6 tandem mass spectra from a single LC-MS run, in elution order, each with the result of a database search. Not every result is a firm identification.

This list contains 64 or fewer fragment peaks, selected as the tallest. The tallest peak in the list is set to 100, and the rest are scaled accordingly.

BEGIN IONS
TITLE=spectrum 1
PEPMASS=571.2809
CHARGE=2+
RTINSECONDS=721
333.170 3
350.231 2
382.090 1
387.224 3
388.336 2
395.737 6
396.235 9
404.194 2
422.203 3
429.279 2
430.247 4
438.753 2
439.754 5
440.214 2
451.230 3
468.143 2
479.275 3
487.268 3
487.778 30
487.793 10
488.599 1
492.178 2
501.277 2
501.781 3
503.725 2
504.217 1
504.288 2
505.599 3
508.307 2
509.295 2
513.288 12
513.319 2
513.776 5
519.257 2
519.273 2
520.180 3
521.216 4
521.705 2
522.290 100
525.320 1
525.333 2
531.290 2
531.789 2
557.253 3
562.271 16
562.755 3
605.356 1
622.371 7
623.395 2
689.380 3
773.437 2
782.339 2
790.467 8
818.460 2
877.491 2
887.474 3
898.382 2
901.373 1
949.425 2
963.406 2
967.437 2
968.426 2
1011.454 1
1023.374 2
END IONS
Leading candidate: S[Phospho]PSPAPPPRR
Assignment confidence: 0.95
What each peak is: y7-NH3++ 387.224; y7++ 395.737; b5-H3PO4 422.203; y8-H2O++ 430.247; y9++ 487.778; b6-H3PO4 519.257; b5 520.180; parent-H3PO4++ 522.290; y4 525.320; parent-H2O++ 562.271; y5-NH3 605.356; y5 622.371; y7-NH3 773.437; y7 790.467; y8 877.491; b9-H2O 949.425; b9 967.437

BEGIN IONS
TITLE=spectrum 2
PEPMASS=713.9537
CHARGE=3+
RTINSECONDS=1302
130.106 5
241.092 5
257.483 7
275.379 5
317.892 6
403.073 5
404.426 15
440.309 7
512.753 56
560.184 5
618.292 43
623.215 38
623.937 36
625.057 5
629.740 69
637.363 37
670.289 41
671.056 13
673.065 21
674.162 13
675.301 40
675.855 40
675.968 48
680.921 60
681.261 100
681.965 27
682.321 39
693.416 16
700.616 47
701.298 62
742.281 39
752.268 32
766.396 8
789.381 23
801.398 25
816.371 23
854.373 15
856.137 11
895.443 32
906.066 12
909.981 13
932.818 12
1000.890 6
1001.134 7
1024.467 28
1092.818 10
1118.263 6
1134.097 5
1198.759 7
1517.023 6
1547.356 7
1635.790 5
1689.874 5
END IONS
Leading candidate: RTADSSSS[Phospho]EDEEEYVVEK
Assignment confidence: 0.45
Other possibilities: RTADSSS[Phospho]SEDEEEYVVEK (confidence 0.40)
What each peak is for the first candidate: y8++ 512.753; b6 618.292; b11++ 623.215; y5 637.363; b13++ 752.268; y6 766.396; y7 895.443; y8 1024.467

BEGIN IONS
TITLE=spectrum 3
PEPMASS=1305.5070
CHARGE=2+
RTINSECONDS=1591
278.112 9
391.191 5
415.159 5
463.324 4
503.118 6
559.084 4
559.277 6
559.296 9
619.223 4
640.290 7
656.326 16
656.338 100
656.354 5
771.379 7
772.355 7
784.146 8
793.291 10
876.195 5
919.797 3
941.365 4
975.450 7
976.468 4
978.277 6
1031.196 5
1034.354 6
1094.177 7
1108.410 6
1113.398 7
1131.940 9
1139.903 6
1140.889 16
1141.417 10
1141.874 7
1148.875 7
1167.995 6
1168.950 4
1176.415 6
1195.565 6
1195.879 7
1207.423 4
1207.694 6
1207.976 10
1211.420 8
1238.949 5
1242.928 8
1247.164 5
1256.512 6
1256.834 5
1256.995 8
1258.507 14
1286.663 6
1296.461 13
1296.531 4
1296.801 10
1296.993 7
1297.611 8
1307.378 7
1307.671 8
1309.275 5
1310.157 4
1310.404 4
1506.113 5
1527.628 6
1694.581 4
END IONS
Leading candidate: NYAGEEEEEGSGSS[Phospho]EGFDPPATDR
Assignment confidence: 0.50
Other possibilities: NYAGEEEEEGSGS[Phospho]SEGFDPPATDR (confidence 0.30); NYAGEEEEEGS[Phospho]GSSEGFDPPATDR (confidence 0.10)
What each peak is for the first candidate: b2 278.112; y3 391.191; y5 559.277; y6 656.338; b7 793.291; y9 975.450; b9-NH3 1034.354; b10 1108.410; parent-H3PO4++ 1256.512; parent-NH3++ 1296.993

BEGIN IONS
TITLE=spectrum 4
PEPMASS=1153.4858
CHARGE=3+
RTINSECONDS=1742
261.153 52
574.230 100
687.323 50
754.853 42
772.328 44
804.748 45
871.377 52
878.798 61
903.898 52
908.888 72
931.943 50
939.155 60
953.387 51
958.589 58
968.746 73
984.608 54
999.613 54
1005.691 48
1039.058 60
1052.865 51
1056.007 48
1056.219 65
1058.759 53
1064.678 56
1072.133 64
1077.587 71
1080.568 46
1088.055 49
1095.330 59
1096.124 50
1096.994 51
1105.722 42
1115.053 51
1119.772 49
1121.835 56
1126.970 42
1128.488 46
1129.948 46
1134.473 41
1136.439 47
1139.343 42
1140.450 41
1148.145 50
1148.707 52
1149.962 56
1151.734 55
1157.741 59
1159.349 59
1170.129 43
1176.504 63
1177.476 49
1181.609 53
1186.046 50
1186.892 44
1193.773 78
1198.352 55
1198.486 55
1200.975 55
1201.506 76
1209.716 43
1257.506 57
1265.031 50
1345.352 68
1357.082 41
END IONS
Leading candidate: DELTDLDQSNVTEETPEGEEHHPVADT[Phospho]ENK
Assignment confidence: 0.55
What each peak is: y2 261.153; b5 574.230; b6 687.323; y8 953.387

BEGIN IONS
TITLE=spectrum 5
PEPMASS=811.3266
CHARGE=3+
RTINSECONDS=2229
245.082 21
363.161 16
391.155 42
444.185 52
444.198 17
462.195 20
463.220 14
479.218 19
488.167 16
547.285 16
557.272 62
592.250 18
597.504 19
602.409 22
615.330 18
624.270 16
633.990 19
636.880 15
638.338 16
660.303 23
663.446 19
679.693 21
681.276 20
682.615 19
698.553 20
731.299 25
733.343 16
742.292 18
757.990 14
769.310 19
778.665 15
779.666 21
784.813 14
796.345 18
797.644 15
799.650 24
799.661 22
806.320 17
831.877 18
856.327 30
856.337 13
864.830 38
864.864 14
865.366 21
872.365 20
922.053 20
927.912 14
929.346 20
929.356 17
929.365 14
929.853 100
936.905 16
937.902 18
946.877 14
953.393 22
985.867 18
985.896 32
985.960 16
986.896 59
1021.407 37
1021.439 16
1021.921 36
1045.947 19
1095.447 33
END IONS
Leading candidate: ENFALEC[Carbamidomethyl]SPAFQVS[Phospho]DDEHEK
Assignment confidence: 0.70
Other possibilities: ENFALEC[Carbamidomethyl]S[Phospho]PAFQVSDDEHEK (confidence 0.15)
What each peak is for the first candidate: a3 363.161; b3 391.155; b4-H2O 444.185; b4 462.195; b5-H2O 557.272; y17+++ 681.276; parent-H3PO4+++ 778.665; y13++ 784.813; y14-NH3++ 856.327; y14++ 864.830; y15++ 929.356; y16-H3PO4++ 936.905; y16++ 985.896; y17++ 1021.407; y18-H3PO4++ 1045.947

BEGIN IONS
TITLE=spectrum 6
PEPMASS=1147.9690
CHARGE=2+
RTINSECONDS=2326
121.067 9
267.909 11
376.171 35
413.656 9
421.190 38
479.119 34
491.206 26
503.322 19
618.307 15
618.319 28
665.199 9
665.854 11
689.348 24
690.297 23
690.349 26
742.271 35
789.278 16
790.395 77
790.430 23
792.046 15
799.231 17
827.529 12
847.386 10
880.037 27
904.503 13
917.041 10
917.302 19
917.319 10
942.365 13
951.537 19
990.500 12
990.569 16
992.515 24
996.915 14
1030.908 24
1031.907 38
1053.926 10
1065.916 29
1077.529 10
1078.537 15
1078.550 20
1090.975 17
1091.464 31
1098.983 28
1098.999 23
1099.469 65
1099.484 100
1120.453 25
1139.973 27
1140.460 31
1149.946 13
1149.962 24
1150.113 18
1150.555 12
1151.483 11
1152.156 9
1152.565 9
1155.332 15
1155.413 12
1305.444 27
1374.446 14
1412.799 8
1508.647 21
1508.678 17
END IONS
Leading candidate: YAWAS[Phospho]EEDDASSLTADNLEK
Assignment confidence: 0.80
Other possibilities: YAWASEEDDAS[Phospho]SLTADNLEK (confidence 0.10)
What each peak is for the first candidate: b3 421.190; y5 618.307; y6 689.348; b6-H3PO4 690.297; y7 790.395; b7 917.302; y9 990.500; y18++ 1030.908; y10 1077.529; parent-H3PO4++ 1098.983; b11 1305.444; b12-H2O 1374.446; b14-H3PO4 1508.647

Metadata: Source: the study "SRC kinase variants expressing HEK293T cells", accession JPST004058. Taxon: Homo sapiens. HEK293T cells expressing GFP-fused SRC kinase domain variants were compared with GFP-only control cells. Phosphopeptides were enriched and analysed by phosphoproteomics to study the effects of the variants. Sample details: strain: HEK293T; material: cell lysate; extract: TiO2 phosphopeptide enrichment; genotype: GFP only (control). Peptides were produced with trypsin as the protease.